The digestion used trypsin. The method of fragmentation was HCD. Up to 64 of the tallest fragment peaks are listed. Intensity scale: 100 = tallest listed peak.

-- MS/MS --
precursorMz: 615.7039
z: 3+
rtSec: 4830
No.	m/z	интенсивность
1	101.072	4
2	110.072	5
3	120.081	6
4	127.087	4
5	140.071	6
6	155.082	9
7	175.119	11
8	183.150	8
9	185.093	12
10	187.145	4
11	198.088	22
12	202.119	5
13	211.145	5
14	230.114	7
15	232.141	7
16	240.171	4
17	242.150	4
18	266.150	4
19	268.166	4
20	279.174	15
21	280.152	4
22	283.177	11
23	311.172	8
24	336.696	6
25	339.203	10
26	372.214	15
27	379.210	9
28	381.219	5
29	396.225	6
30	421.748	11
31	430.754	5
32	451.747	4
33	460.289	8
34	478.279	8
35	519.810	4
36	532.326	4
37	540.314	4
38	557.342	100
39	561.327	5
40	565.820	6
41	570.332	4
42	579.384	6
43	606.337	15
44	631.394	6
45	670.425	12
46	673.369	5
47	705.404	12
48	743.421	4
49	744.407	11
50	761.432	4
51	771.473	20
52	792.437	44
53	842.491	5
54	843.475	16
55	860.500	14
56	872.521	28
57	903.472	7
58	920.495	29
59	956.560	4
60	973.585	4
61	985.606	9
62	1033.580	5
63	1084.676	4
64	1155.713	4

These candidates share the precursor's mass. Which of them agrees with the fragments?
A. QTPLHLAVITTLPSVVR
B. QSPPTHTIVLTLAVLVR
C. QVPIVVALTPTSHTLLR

QTPLHLAVITTLPSVVR, candidate A. b and y ions with a match: 16 for A, 1 for B and 1 for C.

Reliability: 0.99
Assignments: a1 101.07, imm(H) 110.07, y1 175.12, internal-PL-CO 183.15, internal-PS 185.09, a2 202.12, internal-PL 211.15, b2 230.11, y5 2+ 279.17, b5-H2O 2+ 280.15, b6-H2O 2+ 336.70, b7-H2O 2+ 372.21, b7 2+ 381.22, b8-H2O 2+ 421.75, b8 2+ 430.75, y4 460.29, internal-PLHLA 532.33, y5-NH3 540.31, y5 557.34, internal-PLHLAV 631.39, y6 670.43, b6-NH3 673.37, b7-H2O 743.42, b7-NH3 744.41, b7 761.43, y7 771.47, b8-H2O 842.49, b8-NH3 843.48, b8 860.50, y8 872.52, b9-NH3 956.56, b9 973.59, y9 985.61, y10 1084.68, y11 1155.71